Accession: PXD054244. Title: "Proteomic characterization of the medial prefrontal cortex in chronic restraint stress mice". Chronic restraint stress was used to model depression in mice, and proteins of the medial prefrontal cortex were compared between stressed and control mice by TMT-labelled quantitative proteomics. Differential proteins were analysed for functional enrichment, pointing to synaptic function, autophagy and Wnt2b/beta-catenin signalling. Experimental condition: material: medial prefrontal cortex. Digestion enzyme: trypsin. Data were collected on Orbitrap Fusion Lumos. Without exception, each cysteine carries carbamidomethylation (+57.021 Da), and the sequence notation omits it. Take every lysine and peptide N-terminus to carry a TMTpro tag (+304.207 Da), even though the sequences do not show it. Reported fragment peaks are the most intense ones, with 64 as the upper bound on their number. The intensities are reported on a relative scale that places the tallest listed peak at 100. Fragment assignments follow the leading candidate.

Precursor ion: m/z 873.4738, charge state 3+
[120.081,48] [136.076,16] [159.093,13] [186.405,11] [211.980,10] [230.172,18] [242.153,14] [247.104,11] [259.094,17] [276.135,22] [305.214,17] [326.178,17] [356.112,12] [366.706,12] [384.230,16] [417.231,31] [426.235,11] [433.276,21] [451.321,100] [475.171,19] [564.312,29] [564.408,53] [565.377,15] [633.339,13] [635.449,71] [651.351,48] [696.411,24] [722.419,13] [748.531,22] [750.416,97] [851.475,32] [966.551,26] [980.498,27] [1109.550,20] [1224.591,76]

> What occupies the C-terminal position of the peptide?
K = lysine.

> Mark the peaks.
120.081 (immonium F) | 242.153 (int. QL) | 259.094 (int. EE) | 276.135 (int. FQ) | 305.214 (tag ion) | 433.276 (b1) | 451.321 (y1) | 475.171 (int. TEED) | 564.312 (b2) | 564.408 (y2) | 633.339 (b3-H2O) | 635.449 (y3) | 651.351 (b3) | 722.419 (a4) | 748.531 (y4) | 750.416 (b4) | 851.475 (b5) | 980.498 (b6) | 1109.550 (b7) | 1224.591 (b8)

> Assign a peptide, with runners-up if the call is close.
QMSVTEEDLEEFQLALK
Reliability: very strong, 99%

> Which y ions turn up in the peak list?
y1, y2, y3 and y4.